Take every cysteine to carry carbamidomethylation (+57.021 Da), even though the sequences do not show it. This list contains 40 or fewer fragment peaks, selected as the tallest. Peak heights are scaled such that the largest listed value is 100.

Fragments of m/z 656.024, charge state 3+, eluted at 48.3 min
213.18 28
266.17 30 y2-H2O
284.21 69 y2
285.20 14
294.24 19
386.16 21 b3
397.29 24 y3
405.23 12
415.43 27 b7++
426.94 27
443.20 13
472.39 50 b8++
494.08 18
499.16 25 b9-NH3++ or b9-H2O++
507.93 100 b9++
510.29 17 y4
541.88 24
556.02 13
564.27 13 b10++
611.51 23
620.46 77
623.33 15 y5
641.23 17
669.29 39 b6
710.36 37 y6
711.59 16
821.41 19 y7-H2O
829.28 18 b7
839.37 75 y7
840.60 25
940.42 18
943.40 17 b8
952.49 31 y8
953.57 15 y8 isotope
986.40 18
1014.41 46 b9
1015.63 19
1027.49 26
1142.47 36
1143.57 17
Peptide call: TQRPSVCNAIESLLIHK [firm, 99%]
Elemental formula: C84H144N26O26S
Matched intensity: 60%
Protein match: Gamma-glutamyl phosphate reductase (proA, P39821)
Protein's organism: Bacillus subtilis
Order not shown by the fragments: T1-R3, P4-V6, H16-K17

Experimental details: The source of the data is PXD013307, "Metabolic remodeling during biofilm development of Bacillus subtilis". organism=Bacillus subtilis subsp. subtilis NCIB 3610 = ATCC 6051 = DSM 10. Recorded for this sample: strain: NCIB 3610; material: pellicle biofilm cells; time: 32 h. enzyme=trypsin. Fragmentation type: HCD. Fragment masses are of low resolution, good to about 0.5 m/z.